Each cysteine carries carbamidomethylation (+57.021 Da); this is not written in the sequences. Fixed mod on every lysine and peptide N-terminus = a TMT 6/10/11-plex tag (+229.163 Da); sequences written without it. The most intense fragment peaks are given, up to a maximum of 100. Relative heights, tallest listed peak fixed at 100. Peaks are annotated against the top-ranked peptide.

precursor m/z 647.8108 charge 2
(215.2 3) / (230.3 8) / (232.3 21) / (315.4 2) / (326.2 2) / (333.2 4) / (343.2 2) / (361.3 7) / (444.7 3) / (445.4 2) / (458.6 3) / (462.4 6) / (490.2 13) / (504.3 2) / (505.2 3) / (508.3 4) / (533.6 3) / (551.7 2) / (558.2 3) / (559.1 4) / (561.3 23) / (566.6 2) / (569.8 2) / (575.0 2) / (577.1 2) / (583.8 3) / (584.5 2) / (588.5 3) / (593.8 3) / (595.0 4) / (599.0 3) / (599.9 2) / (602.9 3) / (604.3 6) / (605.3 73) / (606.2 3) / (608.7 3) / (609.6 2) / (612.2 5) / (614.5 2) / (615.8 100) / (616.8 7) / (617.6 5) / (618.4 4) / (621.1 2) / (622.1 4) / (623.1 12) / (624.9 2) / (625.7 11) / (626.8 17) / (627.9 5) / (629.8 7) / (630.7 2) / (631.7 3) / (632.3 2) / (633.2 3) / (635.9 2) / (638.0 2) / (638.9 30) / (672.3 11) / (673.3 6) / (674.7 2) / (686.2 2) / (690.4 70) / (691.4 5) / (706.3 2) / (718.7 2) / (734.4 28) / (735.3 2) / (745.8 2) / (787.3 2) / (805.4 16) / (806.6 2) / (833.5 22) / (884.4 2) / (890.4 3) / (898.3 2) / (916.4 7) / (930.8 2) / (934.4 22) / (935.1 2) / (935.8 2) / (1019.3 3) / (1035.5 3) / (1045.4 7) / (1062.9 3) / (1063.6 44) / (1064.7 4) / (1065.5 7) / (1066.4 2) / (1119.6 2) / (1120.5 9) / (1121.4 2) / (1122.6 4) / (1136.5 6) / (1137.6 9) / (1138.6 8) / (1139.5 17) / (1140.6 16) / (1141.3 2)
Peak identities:
215.2  y_2-NH3
232.3  y_2
333.2  a_1
490.2  b_2
561.3  y_5
605.3  b_3
606.2  b_3 isotope
638.9  parent-H2O++
672.3  y_6-H2O
690.4  y_6
691.4  y_6 isotope
734.4  b_4
735.3  b_4 isotope
787.3  y_7-H2O
805.4  y_7
833.5  b_5
934.4  y_8 or b_6
1035.5  a_7
1045.4  b_7-H2O
1063.6  b_7
1064.7  b_7 isotope
1120.5  b_8
1121.4  b_8 isotope
Top candidate: MEDEVTEGR
Reliability: 99%
Mods: only the fixed ones
Molecular formula: C49[13C]4H88N13[15N]O21S
Calculated monoisotopic mass: 1293.6074 Da
Matched intensity: 51%
Bond coverage: 6 of 8
Organism: Paratrimastix pyriformis
Order not shown by the fragments: M1-E2, T6-E7

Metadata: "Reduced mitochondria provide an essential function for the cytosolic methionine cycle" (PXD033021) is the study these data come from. Sample: Paratrimastix pyriformis. Sample details: material: cells; tmt channels: differential centrifugation subcellular fractions (LOPIT). The protease used was trypsin. Mass spectrometer: Orbitrap Fusion. Fragmentation method: CID. Fragment m/z values are accurate only to about 0.5.